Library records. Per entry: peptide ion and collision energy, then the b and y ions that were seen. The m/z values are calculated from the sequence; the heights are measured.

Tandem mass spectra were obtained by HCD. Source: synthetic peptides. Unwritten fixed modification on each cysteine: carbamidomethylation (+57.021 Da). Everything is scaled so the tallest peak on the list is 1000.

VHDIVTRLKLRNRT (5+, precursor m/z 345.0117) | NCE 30
120.066 <230> (y1)
176.584 <20> (b3++)
237.135 <310> (b2)
276.167 <20> (y2)
330.201 <40> (y5++)
352.162 <610> (b3)
352.896 <530> (y8+++)
386.579 <1000> (y9+++)
390.210 <30> (y3)
394.248 <20> (y6++)
419.602 <470> (y10+++)
450.791 <100> (y7++)
457.297 <60> (y11+++)
465.246 <140> (b4)
495.639 <110> (y12+++)
541.325 <20> (y13+++)

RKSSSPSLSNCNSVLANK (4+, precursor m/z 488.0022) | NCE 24
147.113 <90> (y1)
223.142 <40> (y4++)
244.133 <50> (b7+++)
261.156 <160> (y2)
272.676 <30> (y5++)
273.653 <20> (b5++)
322.180 <30> (b6++)
332.193 <290> (y3)
348.853 <40> (b10+++)
365.696 <90> (b7++)
402.196 <80> (b11+++)
422.238 <330> (b8++)
440.210 <30> (b12+++)
445.277 <1000> (y4)
453.229 <110> (y8++)
465.754 <180> (b9++)
469.221 <380> (b13+++)
522.775 <490> (b10++)
544.345 <490> (y5)
546.299 <100> (b5)
598.300 <620> (y17+++)
602.791 <260> (b11++)
631.377 <440> (y6)
659.812 <200> (b12++)
703.328 <200> (b13++)
730.384 <30> (b7)
745.420 <180> (y7)
752.862 <50> (b14++)
905.451 <20> (y8)

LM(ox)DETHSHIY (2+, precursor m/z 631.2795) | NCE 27
182.081 <80> (y1)
261.127 <170> (b2)
295.165 <250> (y2)
376.154 <120> (b3)
432.224 <80> (y3)
484.201 <1000> (b8++)
501.220 <110> (y8++)
505.196 <50> (b4)
519.256 <150> (y4)
540.743 <610> (b9++)
574.737 <480> (y9++)
606.244 <30> (b5)
656.315 <150> (y5)
743.303 <90> (b6)
757.363 <160> (y6)
830.335 <90> (b7)
886.405 <120> (y7)
967.394 <550> (b8)
1001.432 <850> (y8)
1080.478 <30> (b9)
1148.468 <100> (y9)

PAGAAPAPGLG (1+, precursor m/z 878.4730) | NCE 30
169.097 <50> (b2)
189.123 <20> (y2)
226.119 <60> (b3)
246.145 <10> (y3)
297.156 <210> (b4)
343.198 <1000> (y4)
368.193 <410> (b5)
414.235 <50> (y5)
465.246 <180> (b6)
511.287 <470> (y6)
536.283 <420> (b7)
582.325 <100> (y7)
633.336 <20> (b8)
690.357 <30> (b9)
803.441 <60> (b10)